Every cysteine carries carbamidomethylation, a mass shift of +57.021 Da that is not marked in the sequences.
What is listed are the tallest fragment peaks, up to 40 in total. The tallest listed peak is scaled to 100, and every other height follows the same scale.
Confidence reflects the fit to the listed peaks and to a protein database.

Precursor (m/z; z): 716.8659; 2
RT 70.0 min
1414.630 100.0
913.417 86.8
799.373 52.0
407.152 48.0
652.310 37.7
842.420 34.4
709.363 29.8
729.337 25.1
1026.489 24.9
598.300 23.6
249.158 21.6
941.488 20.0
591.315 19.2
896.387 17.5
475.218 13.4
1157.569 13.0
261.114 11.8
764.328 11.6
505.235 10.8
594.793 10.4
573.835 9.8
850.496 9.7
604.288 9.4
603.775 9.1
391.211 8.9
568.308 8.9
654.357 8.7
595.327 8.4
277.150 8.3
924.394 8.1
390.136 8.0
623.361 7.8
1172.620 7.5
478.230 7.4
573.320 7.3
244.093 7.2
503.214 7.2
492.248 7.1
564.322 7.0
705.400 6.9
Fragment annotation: 261.11 y2 +QN | 598.30 y5 +HSL | 729.34 y6 +M | 842.42 y7 +L | 941.49 y8 +V | 277.15 b2 +YL | 492.25 b4 +TN | 591.32 b5 +V | 1172.62 b10 | 244.09 y2-NH3 | 475.22 b4-NH3 | 249.16 a2
Sequence: YLTNVLMHSLQN [toss-up] or YLTNVIMHSLQN [toss-up]
Observed mass: 1431.717 Da

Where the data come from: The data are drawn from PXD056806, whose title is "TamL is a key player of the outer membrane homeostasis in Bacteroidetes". Sample source (organism): Flavobacterium johnsoniae. Recorded for this sample: medium: CYE medium. Cleavage enzyme: trypsin. Which instrument? timsTOF Pro.